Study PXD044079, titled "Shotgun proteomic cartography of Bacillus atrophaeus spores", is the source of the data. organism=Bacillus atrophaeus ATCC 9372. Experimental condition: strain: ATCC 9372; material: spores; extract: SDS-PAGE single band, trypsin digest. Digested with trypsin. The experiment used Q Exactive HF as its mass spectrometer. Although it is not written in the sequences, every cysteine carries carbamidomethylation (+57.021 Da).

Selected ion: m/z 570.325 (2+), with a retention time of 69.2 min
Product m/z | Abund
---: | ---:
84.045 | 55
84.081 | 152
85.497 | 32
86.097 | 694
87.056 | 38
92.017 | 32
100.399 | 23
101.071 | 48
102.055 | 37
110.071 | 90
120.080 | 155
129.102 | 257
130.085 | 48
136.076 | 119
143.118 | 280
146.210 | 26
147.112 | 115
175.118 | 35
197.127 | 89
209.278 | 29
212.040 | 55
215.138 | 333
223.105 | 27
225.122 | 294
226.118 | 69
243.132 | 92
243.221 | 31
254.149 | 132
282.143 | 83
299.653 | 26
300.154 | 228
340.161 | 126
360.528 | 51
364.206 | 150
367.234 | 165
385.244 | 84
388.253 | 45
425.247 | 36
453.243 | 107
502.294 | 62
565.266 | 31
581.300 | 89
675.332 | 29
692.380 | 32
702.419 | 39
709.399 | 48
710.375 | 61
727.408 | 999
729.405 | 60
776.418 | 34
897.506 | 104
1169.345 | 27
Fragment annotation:
mz,ion
147.112,y_1+ +K
388.253,y_3+ +LQ
502.294,y_4+ +N
727.408,y_6+ +PQ
364.206,y_6++
897.506,y_8+ +GI
243.132,b_2+ +EL
300.154,b_3+ +G
129.102,y_1-H2O+
130.085,y_1-NH3+
710.375,y_6-NH3+
225.122,b_2-H2O+
282.143,b_3-H2O+
102.055,a_1+
215.138,a_2+
226.118,int. PQ
340.161,int. PQN
453.243,int. IPQN
581.300,int. PQNLQ
84.045,E-H2O immonium
84.081,K-NH3 immonium
86.097,L/I immonium
87.056,N immonium
101.071,Q immonium
Matches:
1. ELGIPQNLQK (99%)
Mods: none; Chemical formula: C50H86N14O16; Explained intensity: 70%; Cleavages seen: 6 of 9; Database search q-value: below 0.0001; Species: Bacillus atrophaeus; Precursor neutral mass: 1138.635 Da